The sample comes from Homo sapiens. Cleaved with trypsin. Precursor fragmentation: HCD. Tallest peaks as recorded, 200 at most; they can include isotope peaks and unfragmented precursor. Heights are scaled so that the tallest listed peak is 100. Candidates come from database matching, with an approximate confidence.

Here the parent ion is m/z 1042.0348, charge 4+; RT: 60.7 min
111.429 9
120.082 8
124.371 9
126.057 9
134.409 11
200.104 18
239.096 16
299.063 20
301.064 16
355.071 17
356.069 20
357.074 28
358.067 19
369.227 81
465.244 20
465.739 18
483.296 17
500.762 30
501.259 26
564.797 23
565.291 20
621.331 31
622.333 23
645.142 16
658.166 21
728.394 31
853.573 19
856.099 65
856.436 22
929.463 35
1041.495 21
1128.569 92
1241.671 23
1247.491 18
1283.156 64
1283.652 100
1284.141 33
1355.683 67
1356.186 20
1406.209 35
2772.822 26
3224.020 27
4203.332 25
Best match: TPFQVEQVAQLLTGSPELQLQFSNDIYSTYHLFPPR isolated at M+1 [about even]
Annotated peaks: 369.227 = y3 | 465.244 = y7++ | 1283.156 = y21++ | 929.463 = b8 | 1128.569 = b10 | 1241.671 = b11 | 483.296 = LQLQ internal | 120.082 = imm(F) | 1283.652 = y21++ 13C